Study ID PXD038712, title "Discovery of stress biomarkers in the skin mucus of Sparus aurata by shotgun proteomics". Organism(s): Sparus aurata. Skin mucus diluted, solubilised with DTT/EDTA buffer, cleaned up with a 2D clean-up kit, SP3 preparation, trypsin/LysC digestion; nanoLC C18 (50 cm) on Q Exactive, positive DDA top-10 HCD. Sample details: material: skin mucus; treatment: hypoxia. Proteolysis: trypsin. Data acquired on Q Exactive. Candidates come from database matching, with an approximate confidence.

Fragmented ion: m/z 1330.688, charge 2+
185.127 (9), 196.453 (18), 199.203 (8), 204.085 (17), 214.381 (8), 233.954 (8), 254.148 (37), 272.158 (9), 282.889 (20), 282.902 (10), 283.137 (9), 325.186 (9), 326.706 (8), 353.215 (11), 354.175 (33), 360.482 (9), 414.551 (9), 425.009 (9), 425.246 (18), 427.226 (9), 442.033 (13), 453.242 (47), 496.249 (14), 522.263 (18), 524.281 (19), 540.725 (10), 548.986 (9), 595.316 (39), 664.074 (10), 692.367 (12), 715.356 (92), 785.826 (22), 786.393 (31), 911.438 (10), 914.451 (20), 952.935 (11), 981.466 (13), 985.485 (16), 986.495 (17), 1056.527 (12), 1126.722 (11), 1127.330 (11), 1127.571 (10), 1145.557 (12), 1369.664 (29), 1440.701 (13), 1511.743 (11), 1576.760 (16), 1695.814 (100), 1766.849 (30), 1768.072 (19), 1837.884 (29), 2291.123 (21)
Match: LASVPAGGAVAAPSAAGGGAAAAGAAPAAAEEK (0.90)
Mods: none
Molecular formula: C113H186N34O40
Share of listed intensity explained: 58%
Cleavages seen: 15 of 32
Protein: Large ribosomal subunit protein P2 (RPLP2, A0A671YV01)
Measured neutral mass: 2659.361 Da
Order not shown by the fragments: L1-A2, P5-V10, P13-S14, G17-A20, G24-A25, P27-K33
What each peak is: y7 715.356 | y8 786.393 | y10 914.451 | y11 985.485 | y12 1056.527 | y13 1127.571 | y17 1369.664 | y18 1440.701 | y19 1511.743 | y21 1695.814 | y22 1766.849 | y23 1837.884 | y29(2+) 1145.557 | b2 185.127 | b3 272.158 | b3-H2O 254.148 | b4-H2O 353.215 | int PAGG 283.137 | int VPAG 325.186 | int PAGGA 354.175 | int PAGGAV 453.242 | y11 M+1 986.495